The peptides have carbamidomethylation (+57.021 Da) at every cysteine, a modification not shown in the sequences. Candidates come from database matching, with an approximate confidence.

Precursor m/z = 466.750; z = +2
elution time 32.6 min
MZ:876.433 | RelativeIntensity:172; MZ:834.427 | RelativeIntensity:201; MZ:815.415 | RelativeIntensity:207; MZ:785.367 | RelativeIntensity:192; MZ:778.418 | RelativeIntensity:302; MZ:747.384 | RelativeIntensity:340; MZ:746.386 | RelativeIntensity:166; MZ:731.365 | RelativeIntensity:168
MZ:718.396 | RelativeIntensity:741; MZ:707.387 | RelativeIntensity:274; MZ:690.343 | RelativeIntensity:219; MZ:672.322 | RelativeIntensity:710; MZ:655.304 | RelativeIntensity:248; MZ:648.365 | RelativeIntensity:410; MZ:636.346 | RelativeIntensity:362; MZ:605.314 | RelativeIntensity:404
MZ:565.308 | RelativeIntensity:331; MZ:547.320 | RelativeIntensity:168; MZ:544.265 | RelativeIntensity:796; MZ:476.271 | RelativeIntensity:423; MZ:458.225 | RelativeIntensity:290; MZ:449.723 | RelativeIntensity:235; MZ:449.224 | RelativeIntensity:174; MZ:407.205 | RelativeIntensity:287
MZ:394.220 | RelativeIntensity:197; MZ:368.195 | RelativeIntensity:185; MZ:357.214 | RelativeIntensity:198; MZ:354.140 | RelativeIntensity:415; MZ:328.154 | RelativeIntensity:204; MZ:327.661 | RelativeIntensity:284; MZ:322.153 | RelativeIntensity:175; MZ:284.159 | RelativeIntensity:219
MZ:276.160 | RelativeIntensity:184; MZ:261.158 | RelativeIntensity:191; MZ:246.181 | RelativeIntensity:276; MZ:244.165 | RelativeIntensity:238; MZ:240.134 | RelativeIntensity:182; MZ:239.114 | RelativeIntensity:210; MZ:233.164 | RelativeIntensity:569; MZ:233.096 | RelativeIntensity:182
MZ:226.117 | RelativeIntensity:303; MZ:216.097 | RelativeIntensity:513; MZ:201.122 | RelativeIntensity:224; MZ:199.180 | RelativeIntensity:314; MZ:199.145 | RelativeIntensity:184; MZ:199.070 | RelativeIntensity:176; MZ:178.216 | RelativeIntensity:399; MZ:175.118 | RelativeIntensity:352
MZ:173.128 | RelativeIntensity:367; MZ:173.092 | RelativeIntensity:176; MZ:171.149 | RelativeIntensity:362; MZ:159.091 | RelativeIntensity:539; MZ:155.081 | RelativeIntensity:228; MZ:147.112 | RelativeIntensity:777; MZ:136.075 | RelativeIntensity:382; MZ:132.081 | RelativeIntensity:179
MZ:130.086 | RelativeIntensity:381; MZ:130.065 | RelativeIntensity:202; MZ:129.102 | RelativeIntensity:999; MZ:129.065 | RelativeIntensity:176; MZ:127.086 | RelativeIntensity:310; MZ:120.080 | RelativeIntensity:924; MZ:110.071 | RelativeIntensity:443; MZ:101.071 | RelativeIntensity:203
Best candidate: GPAAAFTAAR (high)
Modified residues: none; Formula: C41H65N13O12; Theoretical neutral mass: 931.4876 Da; Taxon: Homo sapiens; Measured neutral mass: 931.485 Da; Residues the ladder does not order: G1-P2, F6-A9
Ions assigned: 120.08 imm(F), 127.09 a(2), 155.08 b(2), 175.12 y(1), 226.12 b(3), 368.20 b(5), 565.31 y(5), 636.35 y(6), 707.39 y(7), 778.42 y(8)

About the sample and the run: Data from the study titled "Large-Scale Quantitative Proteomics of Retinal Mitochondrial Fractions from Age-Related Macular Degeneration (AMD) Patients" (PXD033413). organism=Homo sapiens. The sample: material: retinal pigment epithelium, organelle-enriched fraction; clinical group: no AMD (Minnesota Grading System stage 1). Peptides were generated by digestion with trypsin. The mass spectrometer used for acquisition was Orbitrap Fusion Lumos.